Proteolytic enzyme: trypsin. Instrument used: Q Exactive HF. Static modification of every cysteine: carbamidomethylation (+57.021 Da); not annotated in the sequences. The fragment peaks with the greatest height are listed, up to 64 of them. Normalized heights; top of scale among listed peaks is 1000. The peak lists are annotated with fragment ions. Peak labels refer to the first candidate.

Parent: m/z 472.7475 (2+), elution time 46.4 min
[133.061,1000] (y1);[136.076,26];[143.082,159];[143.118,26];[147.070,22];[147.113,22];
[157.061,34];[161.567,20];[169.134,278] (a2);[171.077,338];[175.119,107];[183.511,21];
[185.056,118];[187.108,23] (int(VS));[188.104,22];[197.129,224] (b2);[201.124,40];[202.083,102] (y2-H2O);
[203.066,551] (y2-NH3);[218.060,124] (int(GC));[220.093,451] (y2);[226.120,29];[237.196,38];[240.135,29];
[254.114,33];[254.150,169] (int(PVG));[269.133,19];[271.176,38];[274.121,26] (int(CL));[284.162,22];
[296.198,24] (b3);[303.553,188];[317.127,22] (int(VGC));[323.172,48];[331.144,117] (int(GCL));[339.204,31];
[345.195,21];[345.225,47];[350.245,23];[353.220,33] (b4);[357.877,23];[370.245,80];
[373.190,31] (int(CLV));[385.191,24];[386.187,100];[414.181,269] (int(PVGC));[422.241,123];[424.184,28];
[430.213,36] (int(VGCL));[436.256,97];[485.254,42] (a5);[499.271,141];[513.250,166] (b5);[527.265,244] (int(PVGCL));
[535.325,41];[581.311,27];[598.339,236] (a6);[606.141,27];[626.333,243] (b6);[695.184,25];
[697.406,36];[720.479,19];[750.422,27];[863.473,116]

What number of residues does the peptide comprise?
9 residues.

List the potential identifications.
* VPVGCLVSN (confidence 0.99)

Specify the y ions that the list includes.
y1 and y2.

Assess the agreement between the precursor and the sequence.
The m/z calculates to 472.7471, so the error is +0.8 ppm.